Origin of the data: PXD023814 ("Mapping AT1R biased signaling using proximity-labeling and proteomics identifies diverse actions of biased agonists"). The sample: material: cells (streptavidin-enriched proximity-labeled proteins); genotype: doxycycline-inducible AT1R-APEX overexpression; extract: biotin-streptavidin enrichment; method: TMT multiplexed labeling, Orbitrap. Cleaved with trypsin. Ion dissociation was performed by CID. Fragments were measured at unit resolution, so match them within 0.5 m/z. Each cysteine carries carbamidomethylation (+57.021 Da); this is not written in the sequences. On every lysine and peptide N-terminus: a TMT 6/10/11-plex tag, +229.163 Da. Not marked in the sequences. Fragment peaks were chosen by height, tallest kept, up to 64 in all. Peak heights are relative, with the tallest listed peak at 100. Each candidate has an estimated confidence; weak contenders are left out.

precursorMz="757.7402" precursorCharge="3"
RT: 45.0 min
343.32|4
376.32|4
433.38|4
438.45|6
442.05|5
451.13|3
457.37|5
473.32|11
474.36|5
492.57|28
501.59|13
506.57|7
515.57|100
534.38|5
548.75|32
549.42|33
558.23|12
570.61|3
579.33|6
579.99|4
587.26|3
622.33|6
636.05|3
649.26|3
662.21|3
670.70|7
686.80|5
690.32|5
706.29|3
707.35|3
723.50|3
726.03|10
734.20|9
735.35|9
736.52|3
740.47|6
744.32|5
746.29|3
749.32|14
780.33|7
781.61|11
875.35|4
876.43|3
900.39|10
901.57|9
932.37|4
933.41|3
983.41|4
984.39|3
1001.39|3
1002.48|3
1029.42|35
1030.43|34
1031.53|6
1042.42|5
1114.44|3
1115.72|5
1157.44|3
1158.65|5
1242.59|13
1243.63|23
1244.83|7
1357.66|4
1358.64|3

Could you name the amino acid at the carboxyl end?
K = lysine.

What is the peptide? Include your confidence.
NLPCSVTLQPGPEDTGK 99%

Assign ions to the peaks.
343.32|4 ?
376.32|4 y1
433.38|4 y2
438.45|6 ?
442.05|5 ?
451.13|3 ?
457.37|5 b2
473.32|11 ?
474.36|5 ?
492.57|28 ?
501.59|13 b7^2+
506.57|7 ?
515.57|100 y8^2+
534.38|5 y3
548.75|32 b8-H2O^2+
549.42|33 ?
558.23|12 b8^2+
570.61|3 ?
579.33|6 y9^2+
579.99|4 ?
587.26|3 ?
622.33|6 ?
636.05|3 y10^2+
649.26|3 y4
662.21|3 ?
670.70|7 ?
686.80|5 ?
690.32|5 ?
706.29|3 ?
707.35|3 ?
723.50|3 ?
726.03|10 ?
734.20|9 ?
735.35|9 ?
736.52|3 ?
740.47|6 ?
744.32|5 ?
746.29|3 ?
749.32|14 ?
780.33|7 ?
781.61|11 ?
875.35|4 y6
876.43|3 y6 isotope
900.39|10 b6
901.57|9 ?
932.37|4 y7
933.41|3 y7 isotope
983.41|4 b7-H2O
984.39|3 ?
1001.39|3 b7
1002.48|3 ?
1029.42|35 y8
1030.43|34 ?
1031.53|6 ?
1042.42|5 ?
1114.44|3 b8
1115.72|5 ?
1157.44|3 y9
1158.65|5 ?
1242.59|13 b9
1243.63|23 ?
1244.83|7 ?
1357.66|4 ?
1358.64|3 ?

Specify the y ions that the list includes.
y1, y2, y3, y4, y6, y7, y8, y9 and y10.

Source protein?
Beta-arrestin-2 (ARRB2, P32121), residues 123 to 139 (shared; other genes: 1).

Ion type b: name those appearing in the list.
b2, b6, b7, b8 and b9.